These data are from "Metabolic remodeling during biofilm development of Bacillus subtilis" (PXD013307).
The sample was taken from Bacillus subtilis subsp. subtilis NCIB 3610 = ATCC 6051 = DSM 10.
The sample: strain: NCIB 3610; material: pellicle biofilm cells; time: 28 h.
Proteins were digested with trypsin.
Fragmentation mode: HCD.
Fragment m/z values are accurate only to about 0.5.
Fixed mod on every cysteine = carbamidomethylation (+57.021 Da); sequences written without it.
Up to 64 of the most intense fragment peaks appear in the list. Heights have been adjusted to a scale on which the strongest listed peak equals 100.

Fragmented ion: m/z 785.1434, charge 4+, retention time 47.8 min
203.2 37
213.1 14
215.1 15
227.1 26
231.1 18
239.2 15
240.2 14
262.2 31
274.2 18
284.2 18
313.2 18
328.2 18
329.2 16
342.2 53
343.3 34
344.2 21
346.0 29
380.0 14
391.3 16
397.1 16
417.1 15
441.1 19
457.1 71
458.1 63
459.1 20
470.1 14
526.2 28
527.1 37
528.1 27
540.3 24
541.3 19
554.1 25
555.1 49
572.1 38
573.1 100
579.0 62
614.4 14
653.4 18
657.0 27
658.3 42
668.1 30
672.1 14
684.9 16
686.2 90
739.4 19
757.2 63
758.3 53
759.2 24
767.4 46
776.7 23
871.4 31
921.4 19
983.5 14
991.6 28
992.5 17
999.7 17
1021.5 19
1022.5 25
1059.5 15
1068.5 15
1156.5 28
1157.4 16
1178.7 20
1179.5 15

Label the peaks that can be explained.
{"262.2": "y(2)", "391.3": "y(3)", "758.3": "y(6)", "871.4": "y(7)", "1156.5": "y(10)", "579.0": "y(10)++", "614.4": "y(11)++", "999.7": "y(18)++", "1178.7": "y(22)++", "328.2": "b(3)", "441.1": "b(4)", "540.3": "b(5)", "653.4": "b(6)", "526.2": "b(15)+++", "991.6": "b(19)++", "1068.5": "b(21)++", "1059.5": "y(9) or b(21)-H2O++", "759.2": "y(6) M+1", "1157.4": "y(10) M+1"}

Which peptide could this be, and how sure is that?
1) KQALVIEGSDVLANHFGMAPGMLTEHESR (confidence 0.99)

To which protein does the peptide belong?
Putative competence-damage inducible protein (cinA, P46323), residues 120 to 148.

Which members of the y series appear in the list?
y2, y3, y6, y7, y10, y11, y18 and y22.

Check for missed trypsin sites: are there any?
1 in total, after K1.